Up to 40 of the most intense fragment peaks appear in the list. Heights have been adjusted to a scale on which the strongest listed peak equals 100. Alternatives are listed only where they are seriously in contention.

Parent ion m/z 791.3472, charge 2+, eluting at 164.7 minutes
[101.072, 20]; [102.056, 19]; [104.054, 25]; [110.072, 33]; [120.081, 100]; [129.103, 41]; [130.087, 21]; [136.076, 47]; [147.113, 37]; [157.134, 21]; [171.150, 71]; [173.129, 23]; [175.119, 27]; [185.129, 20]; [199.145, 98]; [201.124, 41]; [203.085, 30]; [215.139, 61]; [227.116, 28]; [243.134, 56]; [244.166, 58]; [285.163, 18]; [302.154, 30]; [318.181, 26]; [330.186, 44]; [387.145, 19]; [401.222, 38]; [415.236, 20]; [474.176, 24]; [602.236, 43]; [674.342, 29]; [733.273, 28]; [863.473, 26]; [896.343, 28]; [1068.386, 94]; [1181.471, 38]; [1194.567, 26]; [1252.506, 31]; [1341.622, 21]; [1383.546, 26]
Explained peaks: immonium M = 104.05, immonium H = 110.07, immonium Y = 136.08, internal AL-CO = 157.13, a2 = 171.15, internal AL = 185.13, b2 = 199.15, internal MA = 203.09, y2 = 227.12, internal VMA = 302.15, b3 = 330.19, y3 = 387.15, b4 = 401.22, internal VMAL = 415.24, y4 = 474.18, y6 = 602.24, y7 = 733.27, y8 = 896.34, y10 = 1068.39, y11 = 1181.47, y12 = 1252.51, y13 = 1383.55
Ranked matches:
1) VVMALGDYMGASC[Carbamidomethyl]HA (prob. 99%)
Modifications: carbamidomethylation on C13
Chemical formula: C66H104N18O21S3
Mass error: +0.8 ppm
Share of listed intensity explained: 56%
Backbone bonds with an ion: 10 of 14
Residues the ladder does not order: G6-D7, G10-A11, H14-A15

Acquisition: The sample comes from Homo sapiens. Conditions of this sample: material: cell line; strain: IGROV1CP. Fragmentation technique: HCD.